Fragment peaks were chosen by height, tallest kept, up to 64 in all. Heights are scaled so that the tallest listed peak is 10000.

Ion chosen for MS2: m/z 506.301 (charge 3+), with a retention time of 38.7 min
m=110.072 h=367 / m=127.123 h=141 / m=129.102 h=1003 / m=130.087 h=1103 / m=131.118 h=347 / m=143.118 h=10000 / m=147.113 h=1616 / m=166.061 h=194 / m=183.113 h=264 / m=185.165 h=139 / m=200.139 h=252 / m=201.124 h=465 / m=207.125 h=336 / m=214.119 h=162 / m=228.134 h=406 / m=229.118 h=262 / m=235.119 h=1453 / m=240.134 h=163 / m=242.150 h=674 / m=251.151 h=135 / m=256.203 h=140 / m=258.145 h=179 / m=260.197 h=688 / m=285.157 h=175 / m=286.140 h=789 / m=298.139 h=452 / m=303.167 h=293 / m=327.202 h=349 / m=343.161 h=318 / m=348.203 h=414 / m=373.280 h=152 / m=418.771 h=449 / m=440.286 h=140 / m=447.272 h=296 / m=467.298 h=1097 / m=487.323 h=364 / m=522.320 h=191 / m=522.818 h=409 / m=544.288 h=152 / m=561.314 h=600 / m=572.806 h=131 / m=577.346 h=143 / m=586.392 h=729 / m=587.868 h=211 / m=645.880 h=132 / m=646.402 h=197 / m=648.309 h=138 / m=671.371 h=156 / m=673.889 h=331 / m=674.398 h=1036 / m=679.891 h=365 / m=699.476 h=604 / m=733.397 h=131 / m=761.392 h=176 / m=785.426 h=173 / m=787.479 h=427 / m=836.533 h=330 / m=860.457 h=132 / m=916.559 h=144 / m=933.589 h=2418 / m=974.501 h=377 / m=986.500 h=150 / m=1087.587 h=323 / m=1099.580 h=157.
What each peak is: 147.113 -> y1 +K | 260.197 -> y2 +L | 373.280 -> y3 +L | 487.323 -> y4 +N | 586.392 -> y5 +V | 699.476 -> y6 +I | 836.533 -> y7 +H | 418.771 -> y7^2+ | 933.589 -> y8 +P | 467.298 -> y8^2+ | 587.868 -> y10^2+ +LQ | 673.889 -> y12^2+ +GD | 228.134 -> b2 +(+57.02)-IG | 343.161 -> b3 +D | 572.806 -> b10^2+ | 129.102 -> y1-H2O | 130.087 -> y1-NH3 | 916.559 -> y8-NH3 | 522.818 -> y9-NH3^2+ | 143.118 -> a1 | 200.139 -> a2 | 201.124 -> int DL-CO | 207.125 -> int PH-CO | 214.119 -> int VN | 229.118 -> int DL | 235.119 -> int PH | 242.150 -> int LQ | 251.151 -> int HI | 286.140 -> int GDL | 327.202 -> int IVN | 348.203 -> int PHI | 440.286 -> int IVNL | 447.272 -> int PHIV | 561.314 -> int PHIVN | 674.398 -> int PHIVNL | 110.072 -> immonium H
Likeliest peptide: (+57.02)-IGDLQPHIVNLLK, 0.85
PTMs: carbamidomethylation on the N-terminus | Chemical formula: C69H117N19O19 | Theoretical neutral mass: 1515.8773 Da | Bonds covered: 11 of 12 | Measured neutral mass: 1515.881 Da | Residues the ladder does not order: L4-Q5

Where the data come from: organism=Sus scrofa domesticus. Recorded for this sample: material: decellularized heart extracellular matrix hydrogel. Digestion was done with trypsin. MS2 spectra: HCD, acquired on Q Exactive HF.